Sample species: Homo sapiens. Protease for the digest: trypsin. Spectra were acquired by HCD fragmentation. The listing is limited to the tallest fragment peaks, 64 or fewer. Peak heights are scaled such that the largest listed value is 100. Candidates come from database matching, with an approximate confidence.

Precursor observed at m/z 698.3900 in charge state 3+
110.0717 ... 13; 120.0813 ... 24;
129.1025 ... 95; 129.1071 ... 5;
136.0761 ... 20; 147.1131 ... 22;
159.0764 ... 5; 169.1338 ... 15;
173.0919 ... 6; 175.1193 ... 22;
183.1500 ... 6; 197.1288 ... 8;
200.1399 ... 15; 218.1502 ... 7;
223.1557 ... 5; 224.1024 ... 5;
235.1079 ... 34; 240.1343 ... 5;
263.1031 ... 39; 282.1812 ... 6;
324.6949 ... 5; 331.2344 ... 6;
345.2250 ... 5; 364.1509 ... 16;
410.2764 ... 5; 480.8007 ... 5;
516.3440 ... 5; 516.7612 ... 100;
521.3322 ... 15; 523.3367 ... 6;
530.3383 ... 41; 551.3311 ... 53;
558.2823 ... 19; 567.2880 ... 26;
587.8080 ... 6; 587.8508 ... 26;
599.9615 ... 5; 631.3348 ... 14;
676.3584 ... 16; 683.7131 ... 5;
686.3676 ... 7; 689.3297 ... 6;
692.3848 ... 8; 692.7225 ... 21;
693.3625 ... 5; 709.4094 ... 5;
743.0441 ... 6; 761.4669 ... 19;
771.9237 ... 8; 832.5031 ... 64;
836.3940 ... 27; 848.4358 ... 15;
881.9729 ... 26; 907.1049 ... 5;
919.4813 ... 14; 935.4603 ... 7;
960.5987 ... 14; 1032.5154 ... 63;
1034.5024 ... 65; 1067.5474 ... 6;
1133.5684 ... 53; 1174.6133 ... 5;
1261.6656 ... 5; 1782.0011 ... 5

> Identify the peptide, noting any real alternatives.
RSPPIPLAKVDATAETDLAK
Conf.: confident, 99%
Not ruled out: none close

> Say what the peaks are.
- 129.10: y1-H2O
- 1034.50: y10
- 832.50: b8
- 551.33: b5
- 1133.57: y11
- 530.34: b10^2+
- 881.97: b17^2+
- 587.85: b11^2+
- 567.29: y11^2+
- 147.11: y1
- 692.72: p-NH3^3+
- 761.47: b7
- 558.28: y11-H2O^2+
- 676.36: y6
- 521.33: b10-H2O^2+
- 200.14: y2-H2O
- 848.44: y8
- 631.33: y12^2+
- 960.60: b9
- 919.48: y9
- 692.38: p-H2O^3+
- 771.92: y15^2+
- 218.15: y2
- 523.34: a5
- 331.23: y3
- 282.18: PLA internal
- 173.09: AT internal
- 324.69: b6^2+
- 709.41: b14^2+
- 410.28: PLAK internal
- 480.80: b9^2+
- 1261.67: y12

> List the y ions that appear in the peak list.
y1, y2, y3, y6, y8, y9, y10, y11, y12 and y15.

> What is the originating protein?
Protein disulfide-isomerase A4 (PDIA4, P13667), residues 226 to 245.

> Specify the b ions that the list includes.
b5, b6, b7, b8, b9, b10, b11, b14 and b17.